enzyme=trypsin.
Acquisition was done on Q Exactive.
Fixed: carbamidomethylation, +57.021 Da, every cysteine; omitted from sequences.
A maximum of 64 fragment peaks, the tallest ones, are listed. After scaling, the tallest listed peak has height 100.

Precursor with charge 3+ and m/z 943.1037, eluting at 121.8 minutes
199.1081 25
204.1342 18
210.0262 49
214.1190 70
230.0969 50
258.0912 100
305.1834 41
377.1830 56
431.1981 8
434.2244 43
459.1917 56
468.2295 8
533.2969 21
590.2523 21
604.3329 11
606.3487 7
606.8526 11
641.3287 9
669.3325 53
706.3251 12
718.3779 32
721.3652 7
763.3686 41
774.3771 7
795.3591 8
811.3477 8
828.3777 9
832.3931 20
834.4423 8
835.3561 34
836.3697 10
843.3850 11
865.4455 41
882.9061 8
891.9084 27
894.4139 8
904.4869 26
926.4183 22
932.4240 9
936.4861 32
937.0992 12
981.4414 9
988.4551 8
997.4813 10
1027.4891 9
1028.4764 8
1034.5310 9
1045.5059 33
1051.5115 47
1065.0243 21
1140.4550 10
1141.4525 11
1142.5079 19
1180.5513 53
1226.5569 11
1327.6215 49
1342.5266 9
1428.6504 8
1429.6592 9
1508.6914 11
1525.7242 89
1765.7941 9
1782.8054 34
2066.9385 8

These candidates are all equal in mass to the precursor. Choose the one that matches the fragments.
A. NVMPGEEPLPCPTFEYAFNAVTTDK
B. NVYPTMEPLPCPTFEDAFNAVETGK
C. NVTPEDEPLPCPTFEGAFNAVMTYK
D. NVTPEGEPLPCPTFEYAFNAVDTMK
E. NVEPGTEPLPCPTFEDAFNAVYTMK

B, i.e. NVYPTMEPLPCPTFEDAFNAVETGK.

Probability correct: 99%
Fragment ions: 199.11 [internal-PT], 204.13 [y2], 214.12 [b2], 230.10 [internal-PC-CO], 258.09 [internal-PC], 305.18 [y3], 377.18 [b3], 434.22 [y4], 459.19 [internal-PTME], 468.23 [internal-PLPC], 533.30 [y5], 590.25 [internal-PTFED], 604.33 [y6], 669.33 [internal-PTMEPL], 706.33 [b6], 718.38 [y7], 763.37 [y14(2+)], 843.39 [y15(2+)], 865.45 [y8], 882.91 [y16-H2O(2+)], 891.91 [y16(2+)], 932.42 [b8], 936.49 [y9], 937.10 [p-H2O(3+)], 988.46 [y18-NH3(2+)], 1027.49 [b9-H2O], 1028.48 [b9-NH3], 1045.51 [b9], 1051.51 [y10], 1180.55 [y11], 1327.62 [y12], 1508.69 [y14-NH3], 1525.72 [y14], 1765.79 [y16-NH3], 1782.81 [y16]